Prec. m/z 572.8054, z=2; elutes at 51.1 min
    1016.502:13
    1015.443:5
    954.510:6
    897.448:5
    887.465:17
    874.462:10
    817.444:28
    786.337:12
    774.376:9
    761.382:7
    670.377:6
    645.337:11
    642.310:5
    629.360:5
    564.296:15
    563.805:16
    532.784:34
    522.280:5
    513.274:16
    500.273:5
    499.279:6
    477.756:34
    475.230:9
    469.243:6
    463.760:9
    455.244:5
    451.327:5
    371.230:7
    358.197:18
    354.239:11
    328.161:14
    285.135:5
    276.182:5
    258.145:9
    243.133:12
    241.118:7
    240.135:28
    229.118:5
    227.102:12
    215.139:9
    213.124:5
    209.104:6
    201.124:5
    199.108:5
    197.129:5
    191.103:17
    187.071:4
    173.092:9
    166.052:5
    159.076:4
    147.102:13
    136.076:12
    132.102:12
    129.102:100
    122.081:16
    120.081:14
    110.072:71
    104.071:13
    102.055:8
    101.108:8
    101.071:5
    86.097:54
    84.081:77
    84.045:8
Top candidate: KEIEGIFHAT (very high)
Chemical formula: C52H81N13O16
Calculated monoisotopic mass: 1143.5924 Da
Mass error: +3.3 ppm
Intensity explained: 61%
Bond coverage: 8 of 9
Protein: Monocarboxylate transporter 1 (SLC16A1, P53985)
Species: Homo sapiens
Labelled peaks: 84.081 imm(K-NH3), 110.072 imm(H), 86.097 imm(L/I), 477.756 b8^2, 240.135 b2-H2O, 817.444 b7, 191.103 y2, 887.465 y8, 513.274 b9^2, 563.805 parent-H2O^2, 564.296 parent-NH3^2, 120.081 imm(F), 328.161 y3, 1016.502 y9, 243.133 internal-EI, 645.337 y6, 774.376 y7, 215.139 internal-EI-CO, 258.145 b2, 475.230 y4, 173.092 y2-H2O, 102.055 y1-H2O, 101.108 a1, 84.045 imm(E-H2O), 371.230 b3, 241.118 b2-NH3, 670.377 b6, 469.243 b8-NH3^2, 954.510 b8, 209.104 internal-HA, 285.135 internal-FH, 500.273 b4, 159.076 internal-EG-CO, 187.071 internal-EG

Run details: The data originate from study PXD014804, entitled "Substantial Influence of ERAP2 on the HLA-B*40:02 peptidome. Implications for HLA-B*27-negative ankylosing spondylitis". The sample was prepared from Homo sapiens. Conditions of this sample: strain: HMy2.C1R transfected with HLA-B*40:02; material: B lymphoblastoid cells; extract: HLA class I-bound peptides (W6/32 immunoaffinity, acid elution). Proteolytic digestion was not part of the sample preparation. Measured on Q Exactive (HCD).